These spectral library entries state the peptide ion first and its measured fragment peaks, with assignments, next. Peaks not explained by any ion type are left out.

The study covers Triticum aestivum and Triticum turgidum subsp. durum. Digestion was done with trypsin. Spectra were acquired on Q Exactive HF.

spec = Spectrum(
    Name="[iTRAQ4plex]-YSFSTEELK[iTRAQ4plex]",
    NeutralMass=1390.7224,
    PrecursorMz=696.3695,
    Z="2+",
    peak_mz=[120.0806, 145.1088, 291.2144, 308.1711, 404.2982, 533.3435, 629.3039, 662.3849, 763.4244, 850.4523, 1084.5608, 1391.7294],
    h=[6, 20, 17, 6, 11, 4, 5, 4, 4, 8, 13, 100],
    ann=["Imm-F", "intact tag", "y1+", "b1+", "y2+", "y3+", "b4+", "y4+", "y5+", "y6+", "y8+", "precursor+"]
)
Estimated confidence: 99%

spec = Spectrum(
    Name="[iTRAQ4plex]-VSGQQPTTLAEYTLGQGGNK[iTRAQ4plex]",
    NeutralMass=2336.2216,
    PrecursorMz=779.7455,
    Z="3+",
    peak_mz=[136.0754, 145.1089, 201.0862, 244.1779, 291.2137, 405.2584, 462.2771, 516.2887, 519.2990, 616.3533, 630.3325, 644.3462, 647.3593, 687.3498, 704.3780, 817.4616, 824.4315, 842.4454, 918.5073, 925.4841, 943.4944, 1038.5625, 1056.5784, 1064.5542, 1081.5718, 1127.6166, 1192.5939, 1210.6150, 1256.6573, 1281.6445],
    h=[22, 13, 6, 5, 13, 10, 13, 24, 48, 5, 12, 100, 12, 12, 94, 28, 11, 9, 26, 71, 20, 45, 21, 5, 13, 30, 5, 9, 29, 8],
    ann=["Imm-Y", "intact tag", "internal-AE", "b1+", "y1+", "y2+", "y3+", "b4+", "y4+", "a5+", "y5-NH3+", "b5+", "y5+", "y6-NH3+", "y6+", "y7+", "b7-H2O+", "b7+", "y8+", "b8-H2O+", "b8+", "b9-H2O+", "b9+", "y9-NH3+", "y9+", "b10+", "y10-H2O+", "y10+", "b11+", "y11+"]
)
Estimated confidence: 99%

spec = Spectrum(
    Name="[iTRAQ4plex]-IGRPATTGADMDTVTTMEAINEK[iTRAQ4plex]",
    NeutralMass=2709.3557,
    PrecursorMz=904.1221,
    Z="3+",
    peak_mz=[104.0520, 145.1087, 261.0897, 291.2137, 402.2458, 420.2561, 534.2971, 608.3132, 647.3788, 718.4169, 829.4474, 847.4624, 858.4258, 969.5460, 978.4908, 996.9705, 1079.5477, 1084.5795, 1180.6012, 1330.6422, 1413.6826, 1431.7000, 1502.7632, 1512.7379, 1530.7563, 1613.7936],
    h=[5, 13, 4, 28, 5, 11, 30, 8, 17, 27, 4, 13, 4, 7, 17, 6, 20, 80, 18, 100, 62, 54, 4, 20, 14, 19],
    ann=["Imm-M", "intact tag", "internal-ME", "y1+", "y2-H2O+", "y2+", "y3+", "b11++", "y4+", "y5+", "y6-H2O+", "y6+", "b16-NH3++", "b9+", "y7+", "b18++", "y8+", "b10+", "y9+", "b12+", "b13-H2O+", "b13+", "a14+", "b14-H2O+", "b14+", "b15-H2O+"]
)
Estimated confidence: 99%

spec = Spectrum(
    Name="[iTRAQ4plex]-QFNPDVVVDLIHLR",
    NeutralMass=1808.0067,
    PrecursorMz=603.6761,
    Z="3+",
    peak_mz=[110.0712, 145.1089, 175.1187, 213.0864, 251.1497, 273.1674, 288.2023, 408.2341, 420.2340, 425.2606, 506.2850, 534.2775, 538.3438, 631.3346, 651.4276, 729.3256, 746.3563, 749.4291, 766.4538, 817.4320, 845.4244, 865.5213, 944.4933, 964.5894, 1063.6564, 1158.5848],
    h=[10, 7, 11, 14, 7, 10, 6, 9, 7, 17, 5, 66, 18, 5, 44, 9, 100, 5, 68, 6, 54, 71, 16, 33, 8, 5],
    ann=["Imm-H", "intact tag", "y1+", "internal-PD", "internal-IH", "b1+", "y2+", "y3-NH3+", "b2+", "y3+", "a3+", "b3+", "y4+", "b4+", "y5+", "b5-NH3+", "b5+", "y6-NH3+", "y6+", "a6+", "b6+", "y7+", "b7+", "y8+", "y9+", "b9+"]
)
Estimated confidence: 99%

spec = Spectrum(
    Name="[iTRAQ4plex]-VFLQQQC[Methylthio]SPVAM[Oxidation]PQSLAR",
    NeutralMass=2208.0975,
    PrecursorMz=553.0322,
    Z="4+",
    peak_mz=[101.0709, 120.0804, 145.1097, 169.1329, 175.1183, 197.1276, 244.1777, 268.1647, 336.1943, 391.2449, 446.2699, 476.3324, 504.3293, 632.3882, 654.3596, 671.3805, 760.4429, 818.4214, 825.4551, 889.4552, 1085.5653],
    h=[26, 7, 17, 23, 15, 12, 11, 10, 8, 30, 15, 14, 55, 51, 7, 100, 18, 10, 20, 22, 11],
    ann=["Imm-Q", "Imm-F", "intact tag", "internal-PV-CO", "y1+", "internal-PV", "b1+", "internal-PVA", "y6++", "b2+", "y4+", "a3+", "b3+", "b4+", "y6-NH3+", "y6+", "b5+", "y7+", "y8-CH4SO+", "y8+", "y10+"]
)
Estimated confidence: 99%

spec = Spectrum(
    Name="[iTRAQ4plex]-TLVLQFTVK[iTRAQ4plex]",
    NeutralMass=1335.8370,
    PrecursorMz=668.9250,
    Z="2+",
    peak_mz=[120.0806, 145.1092, 246.1565, 291.2145, 359.2401, 390.2812, 458.3088, 571.3894, 638.3956, 766.4544, 879.5376],
    h=[26, 62, 26, 100, 41, 22, 70, 22, 29, 24, 64],
    ann=["Imm-F", "intact tag", "b1+", "y1+", "b2+", "y2+", "b3+", "b4+", "y4+", "y5+", "y6+"]
)
Estimated confidence: 99%